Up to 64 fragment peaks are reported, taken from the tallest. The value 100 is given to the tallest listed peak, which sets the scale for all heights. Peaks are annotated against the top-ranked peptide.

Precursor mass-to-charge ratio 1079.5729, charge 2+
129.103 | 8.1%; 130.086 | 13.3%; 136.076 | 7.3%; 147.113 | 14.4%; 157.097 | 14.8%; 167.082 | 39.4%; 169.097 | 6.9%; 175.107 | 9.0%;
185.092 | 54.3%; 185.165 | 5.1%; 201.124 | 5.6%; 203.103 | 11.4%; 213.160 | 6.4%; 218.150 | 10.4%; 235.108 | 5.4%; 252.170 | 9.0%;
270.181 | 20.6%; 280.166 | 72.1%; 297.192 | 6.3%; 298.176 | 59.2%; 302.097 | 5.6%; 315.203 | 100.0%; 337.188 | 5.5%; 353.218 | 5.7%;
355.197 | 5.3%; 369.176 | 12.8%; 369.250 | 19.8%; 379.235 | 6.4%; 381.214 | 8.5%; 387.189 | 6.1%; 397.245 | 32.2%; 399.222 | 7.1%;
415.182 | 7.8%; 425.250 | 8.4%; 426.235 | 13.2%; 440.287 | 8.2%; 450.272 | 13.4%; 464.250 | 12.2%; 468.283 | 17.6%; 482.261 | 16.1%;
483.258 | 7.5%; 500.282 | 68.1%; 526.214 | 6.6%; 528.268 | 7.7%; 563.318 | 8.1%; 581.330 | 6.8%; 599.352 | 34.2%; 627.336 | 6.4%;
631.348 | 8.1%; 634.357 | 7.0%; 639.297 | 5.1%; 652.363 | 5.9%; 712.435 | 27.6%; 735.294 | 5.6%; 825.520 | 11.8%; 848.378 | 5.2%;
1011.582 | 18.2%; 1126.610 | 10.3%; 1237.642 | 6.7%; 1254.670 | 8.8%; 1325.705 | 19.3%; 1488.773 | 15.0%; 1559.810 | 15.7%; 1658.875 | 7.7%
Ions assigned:
* 147.11 = y1 +K
* 218.15 = y2 +A
* 315.20 = y3 +P
* 500.28 = y5 +GQ
* 712.44 = y7 +LV
* 825.52 = y8 +I
* 1011.58 = y10 +GE
* 1126.61 = y11 +D
* 1254.67 = y12 +Q
* 1325.71 = y13 +A
* 1488.77 = y14 +Y
* 203.10 = b2 +TT
* 387.19 = b4 +PS
* 1559.81 = b15
* 1658.88 = b16 +V
* 129.10 = y1-H2O
* 130.09 = y1-NH3
* 201.12 = y2-NH3
* 297.19 = y3-H2O
* 298.18 = y3-NH3
* 425.25 = y4-H2O
* 426.24 = y4-NH3
* 483.26 = y5-NH3
* 1237.64 = y12-NH3
* 185.09 = b2-H2O
* 369.18 = b4-H2O
* 482.26 = b5-H2O
* 581.33 = b6-H2O
* 652.36 = b7-H2O
* 175.11 = a2
* 157.10 = int(VG)
* 169.10 = int(PA)
* 185.17 = int(IV-CO)
* 213.16 = int(IV)
* 235.11 = int(AY)
* 270.18 = int(LVG)
* 302.10 = int(DGE)
* 397.25 = int(PSIV)
* 399.22 = int(TPSI)
* 415.18 = int(DGEI)
* 468.28 = int(PSIVA)
* 631.35 = int(PSIVAY)
* 136.08 = imm Y
Rank 1: TTPSIVAYAQDGEILVGQPAK (99%)
Elemental formula: C96H156N24O32
Theoretical neutral mass: 2157.1317 Da
Error: -0.2 ppm
Share of listed intensity explained: 71%
Cleavages seen: 14 of 20
Source protein: Chaperone protein DnaK (dnaK, B4F2V5)
Residues: 35-55
Species: Proteus mirabilis
Residues the ladder does not order: P3-S4, I5-A7, G12-E13, G17-Q18

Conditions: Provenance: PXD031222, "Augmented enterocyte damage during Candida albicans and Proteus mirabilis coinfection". Species listed for the study: Candida albicans and Proteus mirabilis HI4320. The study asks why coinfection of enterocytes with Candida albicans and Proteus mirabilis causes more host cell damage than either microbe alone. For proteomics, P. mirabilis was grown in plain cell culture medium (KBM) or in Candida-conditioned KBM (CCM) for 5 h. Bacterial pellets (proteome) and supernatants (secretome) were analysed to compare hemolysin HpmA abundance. Recorded for this sample: strain: HI4320; medium: KBM cell culture medium; treatment: none (unconditioned medium); time: 5 h. Proteins were cut into peptides with trypsin. These spectra were measured on Q Exactive HF.